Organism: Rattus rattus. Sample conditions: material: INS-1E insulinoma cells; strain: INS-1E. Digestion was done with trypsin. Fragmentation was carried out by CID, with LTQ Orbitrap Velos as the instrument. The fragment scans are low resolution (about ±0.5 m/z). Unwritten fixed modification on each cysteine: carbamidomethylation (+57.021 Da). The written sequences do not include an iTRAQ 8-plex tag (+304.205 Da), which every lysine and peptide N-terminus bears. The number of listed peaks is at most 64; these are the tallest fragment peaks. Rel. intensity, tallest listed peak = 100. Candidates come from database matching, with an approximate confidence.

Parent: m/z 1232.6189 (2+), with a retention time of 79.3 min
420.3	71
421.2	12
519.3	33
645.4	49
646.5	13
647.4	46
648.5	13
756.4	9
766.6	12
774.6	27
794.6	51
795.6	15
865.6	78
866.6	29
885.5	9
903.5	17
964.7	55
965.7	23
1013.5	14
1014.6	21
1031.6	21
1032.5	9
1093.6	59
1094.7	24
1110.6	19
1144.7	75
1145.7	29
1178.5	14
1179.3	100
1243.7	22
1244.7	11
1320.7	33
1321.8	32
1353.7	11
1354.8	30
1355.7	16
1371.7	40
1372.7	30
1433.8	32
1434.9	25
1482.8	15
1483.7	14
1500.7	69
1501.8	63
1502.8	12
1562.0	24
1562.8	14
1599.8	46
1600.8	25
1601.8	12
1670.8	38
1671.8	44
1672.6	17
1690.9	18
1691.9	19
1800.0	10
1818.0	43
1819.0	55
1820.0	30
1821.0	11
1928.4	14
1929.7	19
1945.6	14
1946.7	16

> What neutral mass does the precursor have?
Using (m/z − 1.00728) × 2, the mass is 2463.223 Da.

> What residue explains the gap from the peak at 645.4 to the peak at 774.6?
Difference 129.2, in line with glutamate (E) (residue mass 129.0).

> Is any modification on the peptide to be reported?
Nope.

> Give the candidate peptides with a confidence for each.
DVQFAVEQVLQEEHFDAR
ID confidence: near certain
Alternative assignments: none in contention

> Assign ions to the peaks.
645.4 is y5; 774.6 is y6 +E; 903.5 is y7 +E; 1031.6 is y8 +Q; 1144.7 is y9 +L; 1243.7 is y10 +V; 1371.7 is y11 +Q; 1500.7 is y12 +E; 1599.8 is y13 +V; 1670.8 is y14 +A; 1818.0 is y15 +F; 420.3 is b1 +D; 519.3 is b2 +V; 647.4 is b3 +Q; 794.6 is b4 +F; 865.6 is b5 +A; 964.7 is b6 +V; 1093.6 is b7 +E; 1320.7 is b9 +QV; 1433.8 is b10 +L; 1562.0 is b11 +Q; 1690.9 is b12 +E; 756.4 is y6-H2O; 885.5 is y7-H2O; 1013.5 is y8-H2O; 1353.7 is y11-H2O; 1354.8 is y11-NH3; 1482.8 is y12-H2O; 1800.0 is y15-H2O; 766.6 is a4; 421.2 is b1 isotope; 646.5 is y5 isotope; 648.5 is b3 isotope; 795.6 is b4 isotope; 866.6 is b5 isotope; 965.7 is b6 isotope; 1032.5 is y8 isotope; 1094.7 is b7 isotope; 1145.7 is y9 isotope; 1244.7 is y10 isotope; 1321.8 is b9 isotope; 1355.7 is y11-NH3 isotope; 1372.7 is y11 isotope; 1434.9 is b10 isotope; 1483.7 is y12-H2O isotope; 1501.8 is y12 isotope; 1562.8 is b11 isotope; 1600.8 is y13 isotope; 1671.8 is y14 isotope; 1691.9 is b12 isotope; 1819.0 is y15 isotope

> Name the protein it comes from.
Acylamino-acid-releasing enzyme (Apeh, P13676, Rattus norvegicus), residues 562 to 579.

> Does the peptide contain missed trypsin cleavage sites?
Zero missed sites.